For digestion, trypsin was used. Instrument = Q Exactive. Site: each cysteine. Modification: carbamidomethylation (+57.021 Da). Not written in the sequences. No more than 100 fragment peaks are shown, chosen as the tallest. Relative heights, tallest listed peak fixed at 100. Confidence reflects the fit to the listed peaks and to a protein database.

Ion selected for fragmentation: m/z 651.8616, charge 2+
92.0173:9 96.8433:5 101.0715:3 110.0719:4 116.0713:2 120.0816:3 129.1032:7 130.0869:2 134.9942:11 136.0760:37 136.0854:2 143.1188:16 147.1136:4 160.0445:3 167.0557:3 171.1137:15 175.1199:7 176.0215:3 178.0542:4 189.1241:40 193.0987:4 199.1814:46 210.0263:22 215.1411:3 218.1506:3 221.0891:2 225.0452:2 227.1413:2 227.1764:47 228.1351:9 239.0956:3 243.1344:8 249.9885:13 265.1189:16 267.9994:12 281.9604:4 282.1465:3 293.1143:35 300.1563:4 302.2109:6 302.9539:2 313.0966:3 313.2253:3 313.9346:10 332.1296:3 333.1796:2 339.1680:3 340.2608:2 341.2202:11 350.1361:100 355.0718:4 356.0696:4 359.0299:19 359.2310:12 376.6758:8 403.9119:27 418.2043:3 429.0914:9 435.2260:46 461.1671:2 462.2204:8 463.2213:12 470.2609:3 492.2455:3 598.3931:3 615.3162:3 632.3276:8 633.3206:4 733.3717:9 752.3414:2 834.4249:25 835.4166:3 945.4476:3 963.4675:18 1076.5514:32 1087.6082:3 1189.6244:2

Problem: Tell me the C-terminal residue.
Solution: Lysine (K)

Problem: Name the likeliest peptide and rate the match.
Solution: ILLETTGIEDAK - 0.99

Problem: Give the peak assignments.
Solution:
m/z 147.1136: y1+
m/z 218.1506: y2+
m/z 333.1796: y3+
m/z 462.2204: y4+
m/z 632.3276: y6+
m/z 733.3717: y7+
m/z 834.4249: y8+
m/z 963.4675: y9+
m/z 1076.5514: y10+
m/z 227.1764: b2+
m/z 340.2608: b3+
m/z 129.1032: y1-H2O+
m/z 130.0869: y1-NH3+
m/z 945.4476: y9-H2O+
m/z 199.1814: a2+
m/z 282.1465: int(GIE-H2O)
m/z 300.1563: int(GIE)

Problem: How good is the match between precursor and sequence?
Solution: Error +0.6 ppm vs. calculated m/z 651.8612.

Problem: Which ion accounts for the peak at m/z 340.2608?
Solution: m/z 340.2608: b3+, the first 3 residues (ILL), charge 1+.

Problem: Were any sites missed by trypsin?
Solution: Zero missed sites.

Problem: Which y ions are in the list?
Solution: y1, y2, y3, y4, y6, y7, y8, y9 and y10.